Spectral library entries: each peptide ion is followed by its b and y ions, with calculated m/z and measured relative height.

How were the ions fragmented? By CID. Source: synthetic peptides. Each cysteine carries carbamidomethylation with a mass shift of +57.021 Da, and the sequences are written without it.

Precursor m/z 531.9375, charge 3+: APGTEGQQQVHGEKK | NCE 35
169.097 <3> = b2+
275.208 <3> = y2+
299.669 <1> = y5++
327.166 <3> = b4+
349.203 <1> = y6++
456.209 <3> = b5+
461.272 <8> = y4+
567.270 <4> = b11++
569.802 <18> = y10++
598.331 <6> = y5+
634.323 <17> = y11++
641.289 <3> = b7+
660.302 <13> = b13++
684.847 <8> = y12++
697.399 <3> = y6+
713.358 <100> = y13++
724.350 <31> = b14++
761.884 <14> = y14++

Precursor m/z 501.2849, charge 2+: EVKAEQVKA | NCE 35
218.150 <14> = y2+
287.663 <2> = y5++
317.218 <8> = y3+
343.179 <5> = b6++
357.213 <12> = b3+
387.229 <22> = y7++
428.250 <36> = b4+
436.764 <100> = y8++
445.277 <22> = y4+
456.761 <34> = b8++
557.293 <8> = b5+
574.320 <7> = y5+
645.357 <24> = y6+
685.352 <8> = b6+
773.452 <12> = y7+
784.420 <17> = b7+
872.520 <7> = y8+

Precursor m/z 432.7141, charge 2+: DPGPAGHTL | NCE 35
132.102 <1> = y1+
213.087 <22> = b2+
214.119 <3> = y4++
233.150 <8> = y2+
270.108 <23> = b3+
298.164 <9> = y6++
326.674 <100> = y7++
367.161 <23> = b4+
370.208 <1> = y3+
375.201 <37> = y8++
427.230 <3> = y4+
438.198 <1> = b5+
498.267 <13> = y5+
595.320 <37> = y6+
632.279 <8> = b7+
652.341 <33> = y7+
733.326 <3> = b8+

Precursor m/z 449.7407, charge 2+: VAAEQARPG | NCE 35
171.113 <22> = b2+
173.092 <59> = y2+
242.150 <8> = b3+
264.648 <2> = y5++
329.193 <25> = y3+
363.698 <12> = b7++
364.688 <25> = y7++
371.193 <15> = b4+
400.230 <38> = y4+
412.225 <3> = b8++
499.251 <13> = b5+
528.289 <29> = y5+
570.288 <11> = b6+
657.331 <18> = y6+
726.389 <100> = b7+
728.369 <57> = y7+
799.406 <7> = y8+

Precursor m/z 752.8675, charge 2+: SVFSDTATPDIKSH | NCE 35
243.109 <6> = y2+
334.176 <3> = b3+
371.204 <11> = y3+
399.211 <1> = y7++
421.208 <2> = b4+
484.288 <14> = y4+
485.254 <6> = y9++
536.235 <5> = b5+
542.767 <5> = y10++
586.283 <14> = y11++
599.315 <4> = y5+
631.817 <1> = b12++
637.283 <10> = b6+
659.817 <68> = y12++
675.333 <9> = b13++
696.367 <100> = y6+
708.320 <11> = b7+
709.352 <7> = y13++
797.415 <44> = y7+
809.368 <12> = b8+
868.452 <26> = y8+
906.420 <3> = b9+
969.500 <28> = y9+
1021.447 <12> = b10+
1084.527 <14> = y10+
1134.531 <6> = b11+
1171.559 <12> = y11+
1262.626 <3> = b12+
1318.627 <6> = y12+
1349.658 <12> = b13+

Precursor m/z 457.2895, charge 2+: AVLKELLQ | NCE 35
147.076 <13> = y1+
171.113 <26> = b2+
260.160 <7> = y2+
284.197 <13> = b3+
315.695 <3> = y5++
327.713 <3> = b6++
372.237 <46> = y6++
373.245 <13> = y3+
384.255 <7> = b7++
412.292 <7> = b4+
421.771 <8> = y7++
502.287 <8> = y4+
541.334 <15> = b5+
630.382 <34> = y5+
654.419 <10> = b6+
743.466 <100> = y6+
767.503 <34> = b7+

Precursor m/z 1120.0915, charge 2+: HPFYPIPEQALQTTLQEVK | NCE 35
375.224 <1> = y3+
382.187 <2> = b3+
503.282 <5> = y4+
545.251 <5> = b4+
590.793 <2> = b10++
616.366 <5> = y5+
717.414 <4> = y6+
742.901 <20> = y13++
755.388 <8> = b6+
818.462 <10> = y7+
847.970 <34> = y15++
852.440 <1> = b7+
929.501 <45> = y16++
932.983 <3> = b16++
946.520 <7> = y8+
981.483 <3> = b8+
997.505 <8> = b17++
1003.036 <41> = y17++
1047.039 <7> = b18++
1051.562 <65> = y18++
1059.604 <6> = y9+
1130.642 <5> = y10+
1180.579 <2> = b10+
1258.700 <10> = y11+
1293.663 <4> = b11+
1387.743 <2> = y12+
1421.721 <4> = b12+
1484.796 <83> = y13+
1522.769 <3> = b13+
1597.880 <4> = y14+
1623.817 <3> = b14+
1694.932 <52> = y15+
1736.901 <5> = b15+
1857.996 <100> = y16+
1864.959 <2> = b16+
1994.002 <3> = b17+

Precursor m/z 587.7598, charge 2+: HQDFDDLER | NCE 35
175.119 <5> = y1+
266.125 <21> = b2+
304.162 <4> = y2+
379.641 <2> = b6++
381.152 <9> = b3+
417.246 <41> = y3+
519.230 <10> = y8++
528.220 <3> = b4+
532.273 <35> = y4+
643.247 <21> = b5+
647.299 <11> = y5+
758.274 <32> = b6+
794.368 <30> = y6+
871.358 <4> = b7+
909.395 <100> = y7+
1000.401 <13> = b8+
1037.453 <43> = y8+

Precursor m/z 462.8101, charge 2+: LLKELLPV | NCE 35
215.139 <76> = y2+
227.175 <25> = b2+
242.660 <2> = b4++
299.202 <1> = b5++
328.223 <23> = y3+
349.726 <2> = y6++
355.270 <2> = b3+
404.271 <19> = b7++
406.268 <24> = y7++
441.307 <10> = y4+
484.313 <3> = b4+
570.350 <2> = y5+
597.397 <22> = b5+
698.445 <37> = y6+
710.481 <100> = b6+
811.529 <4> = y7+

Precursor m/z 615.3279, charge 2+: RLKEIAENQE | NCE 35
270.192 <19> = b2+
276.119 <15> = y2+
356.229 <10> = b6++
390.162 <21> = y3+
398.287 <38> = b3+
420.751 <27> = b7++
477.772 <40> = b8++
480.735 <4> = y8++
519.205 <29> = y4+
527.330 <58> = b4+
541.801 <100> = b9++
590.242 <33> = y5+
640.414 <73> = b5+
703.326 <15> = y6+
711.451 <50> = b6+
832.368 <4> = y7+
840.494 <88> = b7+
954.537 <85> = b8+
960.463 <6> = y8+
1073.547 <2> = y9+
1082.595 <17> = b9+

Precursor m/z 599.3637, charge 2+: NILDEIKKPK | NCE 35
228.134 <26> = b2+
244.166 <34> = y2+
341.218 <21> = b3+
371.745 <3> = y6++
372.261 <39> = y3+
429.258 <3> = y7++
456.245 <9> = b4+
477.785 <1> = b8++
485.800 <80> = y8++
500.355 <21> = y4+
526.311 <4> = b9++
542.342 <10> = y9++
585.288 <21> = b5+
613.440 <16> = y5+
698.372 <29> = b6+
742.482 <33> = y6+
826.467 <8> = b7+
857.509 <67> = y7+
954.562 <56> = b8+
970.593 <100> = y8+
1051.615 <2> = b9+

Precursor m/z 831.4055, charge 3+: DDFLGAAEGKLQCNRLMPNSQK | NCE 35
362.203 <1> = y3+
378.130 <9> = b3+
548.235 <2> = b5+
573.299 <12> = y5+
619.272 <2> = b6+
624.303 <2> = y10++
688.332 <4> = y11++
690.309 <2> = b7+
704.340 <2> = y6+
744.874 <8> = y12++
760.346 <2> = b14++
808.922 <5> = y13++
817.424 <2> = y7+
819.352 <4> = b8+
837.432 <7> = y14++
838.396 <2> = b15++
876.373 <2> = b9+
894.939 <2> = b16++
901.954 <9> = y15++
937.472 <37> = y16++
960.459 <5> = b17++
973.525 <20> = y8+
1001.501 <100> = y18++
1058.043 <26> = y19++
1066.007 <2> = b19++
1087.568 <1> = y9+
1109.523 <2> = b20++
1117.552 <2> = b11+
1131.578 <4> = y20++
1173.552 <6> = b21++
1247.598 <1> = y10+

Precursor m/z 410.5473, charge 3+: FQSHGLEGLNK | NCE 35
147.113 <1> = y1+
250.616 <2> = b4++
261.156 <2> = y2+
276.134 <13> = b2+
335.669 <2> = b6++
365.708 <2> = y7++
400.190 <5> = b7++
431.261 <12> = y4+
434.238 <4> = y8++
477.754 <100> = y9++
500.225 <2> = b4+
541.783 <27> = y10++
560.304 <15> = y5+
670.331 <1> = b6+
673.388 <2> = y6+
730.409 <6> = y7+

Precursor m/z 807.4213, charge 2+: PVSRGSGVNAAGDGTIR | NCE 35
288.203 <1> = y2+
440.262 <5> = b4+
446.272 <73> = y4+
463.246 <1> = b10++
497.283 <1> = b5+
527.275 <1> = b12++
561.299 <1> = y5+
584.315 <2> = b6+
587.794 <1> = y13++
618.321 <3> = y6+
665.845 <2> = y14++
689.358 <4> = y7+
709.361 <2> = y15++
740.405 <5> = b8+
758.895 <2> = y16++
760.395 <4> = y8+
854.448 <4> = b9+
874.438 <7> = y9+
925.485 <5> = b10+
973.506 <2> = y10+
996.522 <6> = b11+
1030.528 <3> = y11+
1053.544 <2> = b12+
1117.560 <3> = y12+
1168.571 <100> = b13+
1174.581 <15> = y13+
1225.592 <1> = b14+
1326.640 <2> = b15+
1439.724 <5> = b16+